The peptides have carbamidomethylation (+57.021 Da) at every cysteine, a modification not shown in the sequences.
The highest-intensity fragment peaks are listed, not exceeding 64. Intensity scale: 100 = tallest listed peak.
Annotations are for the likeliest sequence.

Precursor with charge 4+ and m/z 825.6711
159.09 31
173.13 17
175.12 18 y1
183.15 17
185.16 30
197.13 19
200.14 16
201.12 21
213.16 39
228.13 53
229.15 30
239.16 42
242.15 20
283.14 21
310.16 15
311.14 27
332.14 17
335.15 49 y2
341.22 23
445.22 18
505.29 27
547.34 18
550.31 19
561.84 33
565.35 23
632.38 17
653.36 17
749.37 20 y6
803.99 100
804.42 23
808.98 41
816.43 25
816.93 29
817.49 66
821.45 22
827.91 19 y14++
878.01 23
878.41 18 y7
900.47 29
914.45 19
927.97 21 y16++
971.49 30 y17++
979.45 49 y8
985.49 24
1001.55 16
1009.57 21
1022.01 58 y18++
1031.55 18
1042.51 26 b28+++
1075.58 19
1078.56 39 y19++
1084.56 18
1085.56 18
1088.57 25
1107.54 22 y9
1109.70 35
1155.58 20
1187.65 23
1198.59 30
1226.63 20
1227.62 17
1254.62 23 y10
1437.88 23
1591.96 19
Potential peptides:
  ASDQKKMLNQITSSLADTLFKTEIVSDCR	0.90
Theoretical neutral mass: 3298.6537 Da; Error: +0.5 ppm; Share of listed intensity explained: 23%; Bond coverage: 12 of 28; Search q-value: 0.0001; Measured neutral mass: 3298.655 Da; Residues the ladder does not order: A1-Q10, S14-L15, A16-L19, I24-D27

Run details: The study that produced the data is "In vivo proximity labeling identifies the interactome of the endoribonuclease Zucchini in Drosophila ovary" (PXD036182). Source organism: Drosophila melanogaster. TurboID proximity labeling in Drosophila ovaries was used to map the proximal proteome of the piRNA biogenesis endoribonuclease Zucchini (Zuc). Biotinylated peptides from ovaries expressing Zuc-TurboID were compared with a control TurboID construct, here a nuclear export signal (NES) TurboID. The sample: material: ovary; genotype: transgenic Zucchini-TurboID; treatment: bait: Zucchini-TurboID; extract: streptavidin-enriched biotinylated peptides. Cleavage enzyme: trypsin. The spectra come from Orbitrap Eclipse, and fragmentation was by HCD.